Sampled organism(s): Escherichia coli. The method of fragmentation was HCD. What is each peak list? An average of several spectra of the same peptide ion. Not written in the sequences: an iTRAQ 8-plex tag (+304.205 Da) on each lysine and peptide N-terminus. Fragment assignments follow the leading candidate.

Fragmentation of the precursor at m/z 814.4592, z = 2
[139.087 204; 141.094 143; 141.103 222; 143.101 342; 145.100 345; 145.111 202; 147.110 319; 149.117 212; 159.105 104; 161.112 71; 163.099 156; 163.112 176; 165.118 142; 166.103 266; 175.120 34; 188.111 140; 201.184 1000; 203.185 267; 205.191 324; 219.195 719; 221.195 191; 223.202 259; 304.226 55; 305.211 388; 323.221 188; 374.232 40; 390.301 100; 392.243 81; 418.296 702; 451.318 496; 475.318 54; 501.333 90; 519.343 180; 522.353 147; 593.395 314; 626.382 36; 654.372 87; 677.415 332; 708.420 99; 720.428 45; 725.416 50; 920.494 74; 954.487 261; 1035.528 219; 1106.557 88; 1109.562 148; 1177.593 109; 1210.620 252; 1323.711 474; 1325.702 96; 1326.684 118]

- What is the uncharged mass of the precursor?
  (m/z − 1.00728) × 2 = 1626.904 Da.

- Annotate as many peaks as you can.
  whole tag = 305.211 | a(1) = 390.301 | b(1) = 418.296 | y(1) = 451.318 | b(2)-H2O = 501.333 | b(2) = 519.343 | y(2) = 522.353 | y(3) = 593.395 | y(4) = 708.420 | b(5) = 720.428 | b(7) = 920.494 | b(8) = 1035.528 | b(9) = 1106.557 | y(9) = 1109.562 | b(10) = 1177.593 | y(10) = 1210.620

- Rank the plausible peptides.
    LTGGSAEDAAK (99%)

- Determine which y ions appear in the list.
  y1, y2, y3, y4, y9 and y10.

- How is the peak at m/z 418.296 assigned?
  m/z 418.296, ion b(1), the first residue (L), charge 1+.